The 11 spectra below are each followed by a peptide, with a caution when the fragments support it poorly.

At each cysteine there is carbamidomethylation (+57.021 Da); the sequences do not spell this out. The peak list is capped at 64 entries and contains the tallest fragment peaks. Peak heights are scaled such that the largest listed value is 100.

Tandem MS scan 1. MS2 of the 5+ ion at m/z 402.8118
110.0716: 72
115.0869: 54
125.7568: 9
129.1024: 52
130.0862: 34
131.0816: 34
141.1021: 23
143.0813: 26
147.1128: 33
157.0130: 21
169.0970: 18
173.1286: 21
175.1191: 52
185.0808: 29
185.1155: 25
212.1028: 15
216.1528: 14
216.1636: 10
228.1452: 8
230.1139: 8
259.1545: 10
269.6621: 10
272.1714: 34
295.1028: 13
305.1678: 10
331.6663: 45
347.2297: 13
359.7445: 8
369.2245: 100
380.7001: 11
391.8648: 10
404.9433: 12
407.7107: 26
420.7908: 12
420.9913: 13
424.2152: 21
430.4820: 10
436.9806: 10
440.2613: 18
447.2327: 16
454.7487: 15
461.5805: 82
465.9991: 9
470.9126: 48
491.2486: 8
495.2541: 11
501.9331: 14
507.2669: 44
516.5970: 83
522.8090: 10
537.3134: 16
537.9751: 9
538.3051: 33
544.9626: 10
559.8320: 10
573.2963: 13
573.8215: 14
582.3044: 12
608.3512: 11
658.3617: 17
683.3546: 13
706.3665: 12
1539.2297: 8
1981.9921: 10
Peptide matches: no peptide assigned
Observed mass: 2009.023 Da

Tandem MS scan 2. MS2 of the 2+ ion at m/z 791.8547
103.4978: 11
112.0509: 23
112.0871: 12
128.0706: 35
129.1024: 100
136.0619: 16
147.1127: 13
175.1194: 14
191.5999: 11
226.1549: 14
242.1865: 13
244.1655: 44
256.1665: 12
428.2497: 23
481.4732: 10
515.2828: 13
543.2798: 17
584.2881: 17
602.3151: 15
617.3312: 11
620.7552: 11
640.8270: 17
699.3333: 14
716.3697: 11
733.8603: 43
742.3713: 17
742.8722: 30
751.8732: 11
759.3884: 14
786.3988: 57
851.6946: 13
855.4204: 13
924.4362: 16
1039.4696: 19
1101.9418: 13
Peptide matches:
* GEIKDSS(+79.97)PSSSPSPK	85%
* GEIKDS(+79.97)SPSSSPSPK	15%
The peaks do not settle the modification site.
Mods: phosphorylation on S7 | Precursor mass error: +1.6 ppm | Observed mass: 1581.695 Da | Residues whose order the peaks leave open: G1-K4, S6-S7, P8-S9, S11-S13
Marked peaks, assuming the first:
m/z 147.11: y(1)
m/z 244.17: y(2)
m/z 515.28: y(5)
m/z 602.32: y(6)
m/z 786.40: y(8)
m/z 428.25: b(4)
m/z 543.28: b(5)
m/z 129.10: y(1)-18
m/z 226.15: y(2)-18
m/z 855.42: y(9)-98
m/z 699.33: b(7)-98

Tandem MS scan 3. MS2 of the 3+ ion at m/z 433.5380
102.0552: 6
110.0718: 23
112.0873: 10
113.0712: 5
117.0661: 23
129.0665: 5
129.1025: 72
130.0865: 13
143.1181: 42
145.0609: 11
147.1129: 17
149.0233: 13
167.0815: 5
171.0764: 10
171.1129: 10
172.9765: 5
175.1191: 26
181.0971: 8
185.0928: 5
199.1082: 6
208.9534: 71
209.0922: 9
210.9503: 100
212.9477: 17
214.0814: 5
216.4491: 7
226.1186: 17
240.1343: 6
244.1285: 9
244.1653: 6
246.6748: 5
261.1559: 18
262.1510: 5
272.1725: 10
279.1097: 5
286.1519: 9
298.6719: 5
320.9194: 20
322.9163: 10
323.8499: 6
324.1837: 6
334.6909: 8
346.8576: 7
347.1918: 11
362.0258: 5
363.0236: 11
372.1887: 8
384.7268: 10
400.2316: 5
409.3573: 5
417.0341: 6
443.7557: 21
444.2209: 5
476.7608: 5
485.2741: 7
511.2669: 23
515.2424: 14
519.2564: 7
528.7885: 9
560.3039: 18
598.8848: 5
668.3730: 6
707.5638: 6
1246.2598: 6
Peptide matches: not identified
Observed mass: 1297.592 Da

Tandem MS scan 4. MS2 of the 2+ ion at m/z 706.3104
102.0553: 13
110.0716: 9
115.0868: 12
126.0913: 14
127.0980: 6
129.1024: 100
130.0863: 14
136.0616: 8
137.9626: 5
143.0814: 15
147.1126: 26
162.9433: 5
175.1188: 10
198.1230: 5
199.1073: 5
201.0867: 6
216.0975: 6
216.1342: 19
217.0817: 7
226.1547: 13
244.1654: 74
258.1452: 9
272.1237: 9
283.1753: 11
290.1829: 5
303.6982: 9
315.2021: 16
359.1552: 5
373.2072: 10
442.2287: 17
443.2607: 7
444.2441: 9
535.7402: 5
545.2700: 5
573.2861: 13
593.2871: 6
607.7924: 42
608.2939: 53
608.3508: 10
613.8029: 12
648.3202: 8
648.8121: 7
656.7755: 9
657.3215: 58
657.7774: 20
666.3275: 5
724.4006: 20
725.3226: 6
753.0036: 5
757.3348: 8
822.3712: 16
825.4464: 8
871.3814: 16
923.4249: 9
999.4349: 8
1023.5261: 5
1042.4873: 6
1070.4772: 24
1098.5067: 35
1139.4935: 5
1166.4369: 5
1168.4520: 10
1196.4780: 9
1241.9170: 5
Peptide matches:
* KSYS(+79.97)GLRS(+79.97)PTR	45%
* KSY(+79.97)SGLRS(+79.97)PTR	20%
* KSYSGLRS(+79.97)PT(+79.97)R	10%
* KSYS(+79.97)GLRSPT(+79.97)R	10%
The peaks do not settle the modification site.
Observed mass: 1410.606 Da
Marked peaks, assuming the first:
m/z 175.12: y(1)
m/z 373.21: y(3)
m/z 1196.48: y(9)
m/z 216.13: b(2)
m/z 442.23: y(4)-98
m/z 1098.51: y(9)-98
m/z 593.29: y(10)-98^2
m/z 198.12: b(2)-18
m/z 199.11: b(2)-17
m/z 1139.49: b(10)-98
m/z 657.32: p-98^2
Probably co-isolated: AAESETPGKS(+79.97)PEK, 2+, precursor 705.81. Ions: b(2) 143.08, y(1) 147.11, b(3) 272.12, b(4) 359.16, y(6) 725.32, y(7) 822.37, y(8) 923.42

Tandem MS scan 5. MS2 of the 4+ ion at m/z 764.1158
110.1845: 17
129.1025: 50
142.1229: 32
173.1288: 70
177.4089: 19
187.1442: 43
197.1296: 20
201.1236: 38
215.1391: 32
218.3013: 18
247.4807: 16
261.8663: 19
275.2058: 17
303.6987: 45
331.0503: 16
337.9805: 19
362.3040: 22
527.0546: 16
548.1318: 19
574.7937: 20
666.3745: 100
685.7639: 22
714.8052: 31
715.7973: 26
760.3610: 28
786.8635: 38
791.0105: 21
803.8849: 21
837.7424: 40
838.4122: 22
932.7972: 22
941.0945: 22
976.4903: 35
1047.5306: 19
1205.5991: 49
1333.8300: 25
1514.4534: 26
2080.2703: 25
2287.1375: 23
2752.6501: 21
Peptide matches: unassigned
Observed mass: 3052.434 Da

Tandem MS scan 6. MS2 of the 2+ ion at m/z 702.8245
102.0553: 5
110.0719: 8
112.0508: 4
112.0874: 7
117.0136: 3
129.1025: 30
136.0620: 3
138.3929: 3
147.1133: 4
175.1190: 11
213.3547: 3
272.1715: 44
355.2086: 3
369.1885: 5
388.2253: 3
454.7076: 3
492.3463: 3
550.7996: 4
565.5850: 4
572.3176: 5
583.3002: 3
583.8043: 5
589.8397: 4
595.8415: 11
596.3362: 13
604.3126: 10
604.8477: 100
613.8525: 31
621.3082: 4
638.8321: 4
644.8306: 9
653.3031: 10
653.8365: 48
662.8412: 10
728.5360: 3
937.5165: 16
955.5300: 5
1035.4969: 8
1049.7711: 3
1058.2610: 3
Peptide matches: no peptide assigned
Observed mass: 1403.634 Da

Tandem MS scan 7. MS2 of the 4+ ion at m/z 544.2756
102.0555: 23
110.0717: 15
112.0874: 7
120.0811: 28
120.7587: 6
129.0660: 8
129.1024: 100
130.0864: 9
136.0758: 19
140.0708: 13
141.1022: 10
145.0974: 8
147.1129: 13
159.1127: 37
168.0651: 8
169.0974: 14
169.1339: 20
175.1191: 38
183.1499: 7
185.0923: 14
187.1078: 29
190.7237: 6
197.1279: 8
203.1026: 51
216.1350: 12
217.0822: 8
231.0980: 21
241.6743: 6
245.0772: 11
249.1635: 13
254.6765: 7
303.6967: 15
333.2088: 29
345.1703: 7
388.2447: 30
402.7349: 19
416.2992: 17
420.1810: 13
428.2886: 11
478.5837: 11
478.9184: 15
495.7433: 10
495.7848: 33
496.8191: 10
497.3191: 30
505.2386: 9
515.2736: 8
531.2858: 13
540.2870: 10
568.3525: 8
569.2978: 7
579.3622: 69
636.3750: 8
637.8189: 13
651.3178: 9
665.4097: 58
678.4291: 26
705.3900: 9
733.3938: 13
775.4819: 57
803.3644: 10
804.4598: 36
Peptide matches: not identified
Observed mass: 2173.073 Da

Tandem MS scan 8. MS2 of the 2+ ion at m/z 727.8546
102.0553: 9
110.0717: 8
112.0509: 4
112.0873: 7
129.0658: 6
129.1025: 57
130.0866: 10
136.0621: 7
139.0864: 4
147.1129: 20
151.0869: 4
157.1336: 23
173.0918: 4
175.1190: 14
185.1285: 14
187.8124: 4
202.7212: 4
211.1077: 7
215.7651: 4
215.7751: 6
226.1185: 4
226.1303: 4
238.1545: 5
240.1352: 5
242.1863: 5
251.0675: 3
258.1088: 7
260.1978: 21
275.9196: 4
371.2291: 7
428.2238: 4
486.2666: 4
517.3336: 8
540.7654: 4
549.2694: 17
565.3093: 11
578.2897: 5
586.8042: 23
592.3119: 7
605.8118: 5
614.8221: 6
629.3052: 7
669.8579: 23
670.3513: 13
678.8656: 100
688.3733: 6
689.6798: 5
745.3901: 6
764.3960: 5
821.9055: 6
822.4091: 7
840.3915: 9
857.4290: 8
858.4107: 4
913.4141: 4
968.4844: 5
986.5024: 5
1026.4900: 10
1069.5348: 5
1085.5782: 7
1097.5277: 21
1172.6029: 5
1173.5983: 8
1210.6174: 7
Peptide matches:
* ALSNS(+79.97)NRDKEIK	98%
Mods: phosphorylation on S5 | Precursor mass error: +1.4 ppm | Observed mass: 1453.695 Da | Residues whose order the peaks leave open: A1-L2, S3-D8, K9-E10
Marked peaks:
m/z 147.11: y(1)
m/z 260.20: y(2)
m/z 517.33: y(4)
m/z 185.13: b(2)
m/z 129.10: y(1)-18
m/z 130.09: y(1)-17
m/z 242.19: y(2)-18
m/z 371.23: y(3)-18
m/z 486.27: y(8)-98^2
m/z 1085.58: y(9)-98
m/z 1172.60: y(10)-98
m/z 586.80: y(10)-98^2
m/z 840.39: b(8)-98
m/z 968.48: b(9)-98
m/z 1097.53: b(10)-98
m/z 549.27: b(10)-98^2
m/z 1210.62: b(11)-98
m/z 605.81: b(11)-98^2
m/z 157.13: a(2)
m/z 678.87: p-98^2
m/z 102.06: imm E
m/z 112.09: imm R-17
m/z 1173.60: y(10)-98 M+1

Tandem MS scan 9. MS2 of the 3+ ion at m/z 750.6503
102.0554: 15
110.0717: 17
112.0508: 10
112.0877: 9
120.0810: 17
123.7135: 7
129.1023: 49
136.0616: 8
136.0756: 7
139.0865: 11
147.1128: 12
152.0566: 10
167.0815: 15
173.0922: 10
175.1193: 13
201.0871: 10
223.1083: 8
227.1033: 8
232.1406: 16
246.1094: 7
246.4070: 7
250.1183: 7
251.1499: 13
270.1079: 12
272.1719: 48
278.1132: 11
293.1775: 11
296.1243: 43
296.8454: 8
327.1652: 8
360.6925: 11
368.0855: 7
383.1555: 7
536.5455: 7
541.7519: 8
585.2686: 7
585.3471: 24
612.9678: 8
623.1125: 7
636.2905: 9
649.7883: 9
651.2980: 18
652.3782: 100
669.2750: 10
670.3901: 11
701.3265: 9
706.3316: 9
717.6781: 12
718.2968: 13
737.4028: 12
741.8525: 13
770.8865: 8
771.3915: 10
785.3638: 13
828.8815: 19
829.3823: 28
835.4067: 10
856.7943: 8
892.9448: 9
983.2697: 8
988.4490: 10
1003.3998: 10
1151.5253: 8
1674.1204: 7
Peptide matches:
* AES(+79.97)PESSAIESTQST(+79.97)PQKGR	40%
* AES(+79.97)PESSAIESTQS(+79.97)TPQKGR	30%
* AES(+79.97)PESSAIEST(+79.97)QSTPQKGR	20%
* AES(+79.97)PESSAIES(+79.97)TQSTPQKGR	5%
The peaks do not settle the modification site.
Observed mass: 2248.929 Da
Marked peaks, assuming the first:
m/z 175.12: y(1)
m/z 232.14: y(2)
m/z 585.35: y(5)
m/z 293.18: y(5)^2
m/z 541.75: y(9)^2
m/z 585.27: y(10)^2
m/z 649.79: y(11)^2
m/z 706.33: y(12)^2
m/z 741.85: y(13)^2
m/z 785.36: y(14)^2
m/z 828.88: y(15)^2
m/z 201.09: b(2)
m/z 368.09: b(3)
m/z 1151.53: y(10)-18
m/z 892.94: y(17)-98^2
m/z 270.11: b(3)-98
m/z 173.09: a(2)
m/z 246.11: internal-SSA
m/z 102.06: imm E
m/z 112.09: imm R-17
m/z 829.38: y(15)^2 M+1

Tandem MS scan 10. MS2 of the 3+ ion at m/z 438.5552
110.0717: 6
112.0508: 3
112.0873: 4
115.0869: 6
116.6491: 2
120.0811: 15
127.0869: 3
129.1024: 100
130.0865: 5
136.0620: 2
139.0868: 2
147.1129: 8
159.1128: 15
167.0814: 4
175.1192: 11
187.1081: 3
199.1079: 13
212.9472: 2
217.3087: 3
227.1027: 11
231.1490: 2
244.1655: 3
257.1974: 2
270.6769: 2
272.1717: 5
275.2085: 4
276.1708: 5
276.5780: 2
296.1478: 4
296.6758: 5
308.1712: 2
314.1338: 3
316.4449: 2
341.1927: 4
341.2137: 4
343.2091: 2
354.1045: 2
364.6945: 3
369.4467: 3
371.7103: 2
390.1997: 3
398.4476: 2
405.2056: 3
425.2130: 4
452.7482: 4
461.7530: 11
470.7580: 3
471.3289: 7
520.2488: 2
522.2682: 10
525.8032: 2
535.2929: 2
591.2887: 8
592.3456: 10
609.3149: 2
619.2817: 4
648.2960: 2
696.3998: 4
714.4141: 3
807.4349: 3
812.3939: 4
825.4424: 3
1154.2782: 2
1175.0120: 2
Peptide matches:
* FKPESSS(+79.97)PVKK	95%
Mods: phosphorylation on S7 | Precursor mass error: +0.7 ppm | Observed mass: 1312.644 Da | Residues whose order the peaks leave open: F1-K2, P3-E4, S5-S7, P8-V9
Marked peaks:
m/z 147.11: y(1)
m/z 275.21: y(2)
m/z 471.33: y(4)
m/z 812.39: y(7)
m/z 276.17: b(2)
m/z 129.10: y(1)-18
m/z 130.09: y(1)-17
m/z 257.20: y(2)-18
m/z 270.68: y(5)-98^2
m/z 714.41: y(7)-98
m/z 470.76: y(9)-98^2
m/z 535.29: b(10)-98^2
m/z 120.08: imm F

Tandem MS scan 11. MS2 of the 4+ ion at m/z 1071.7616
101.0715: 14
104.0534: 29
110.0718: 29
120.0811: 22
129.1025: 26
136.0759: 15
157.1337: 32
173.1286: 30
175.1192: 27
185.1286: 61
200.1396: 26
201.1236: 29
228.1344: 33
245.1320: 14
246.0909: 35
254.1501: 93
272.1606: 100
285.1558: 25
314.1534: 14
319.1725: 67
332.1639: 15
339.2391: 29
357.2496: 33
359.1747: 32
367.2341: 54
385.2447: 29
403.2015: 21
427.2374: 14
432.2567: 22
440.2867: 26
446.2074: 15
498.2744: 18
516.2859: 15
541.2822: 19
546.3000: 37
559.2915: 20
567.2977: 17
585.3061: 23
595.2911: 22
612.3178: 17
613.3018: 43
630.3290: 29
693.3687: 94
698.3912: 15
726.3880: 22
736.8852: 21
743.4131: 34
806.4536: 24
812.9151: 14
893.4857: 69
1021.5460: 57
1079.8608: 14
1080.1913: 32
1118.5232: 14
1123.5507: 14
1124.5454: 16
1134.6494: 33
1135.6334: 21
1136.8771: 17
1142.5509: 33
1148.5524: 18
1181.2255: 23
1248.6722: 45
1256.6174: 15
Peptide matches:
* LASLMNLGMSSSLNQQGAHSALS(+79.97)SASTSSHNLQSIFNIGSR	15%
* LASLMNLGMSSSLNQQGAHS(+79.97)ALSSASTSSHNLQSIFNIGSR	15%
* LASLMNLGMSSSLNQQGAHSALSS(+79.97)ASTSSHNLQSIFNIGSR	15%
* LASLMNLGMSSSLNQQGAHSALSSAS(+79.97)TSSHNLQSIFNIGSR	10%
The peaks do not settle the modification site.
Observed mass: 4283.017 Da
Marked peaks, assuming the first:
m/z 175.12: y(1)
m/z 319.17: y(3)
m/z 432.26: y(4)
m/z 546.30: y(5)
m/z 693.37: y(6)
m/z 806.45: y(7)
m/z 893.49: y(8)
m/z 1021.55: y(9)
m/z 1248.67: y(11)
m/z 736.89: y(13)^2
m/z 1118.52: y(32)^3
m/z 185.13: b(2)
m/z 272.16: b(3)
m/z 385.24: b(4)
m/z 516.29: b(5)
m/z 630.33: b(6)
m/z 743.41: b(7)
m/z 254.15: b(3)-18
m/z 367.23: b(4)-18
m/z 498.27: b(5)-18
m/z 612.32: b(6)-18
m/z 613.30: b(6)-17
m/z 726.39: b(7)-17
m/z 157.13: a(2)
m/z 357.25: a(4)
m/z 173.13: internal-SL-28
m/z 200.14: internal-NL-28
m/z 201.12: internal-SL
m/z 228.13: internal-NL
m/z 245.13: internal-LM
m/z 246.09: internal-MN
m/z 285.16: internal-NLG
m/z 314.15: internal-SLM-18
m/z 332.16: internal-SLM
m/z 359.17: internal-LMN
m/z 403.20: internal-ASLM
m/z 446.21: internal-SLMN
m/z 101.07: imm Q
m/z 104.05: imm M
m/z 110.07: imm H
m/z 120.08: imm F

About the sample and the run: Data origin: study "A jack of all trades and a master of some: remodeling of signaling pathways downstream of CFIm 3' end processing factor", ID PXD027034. The sample comes from Homo sapiens. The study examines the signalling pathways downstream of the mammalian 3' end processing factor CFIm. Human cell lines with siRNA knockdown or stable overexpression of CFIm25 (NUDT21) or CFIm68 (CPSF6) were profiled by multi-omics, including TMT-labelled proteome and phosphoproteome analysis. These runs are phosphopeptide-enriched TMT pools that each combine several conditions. MS/MS acquired on Q Exactive HF.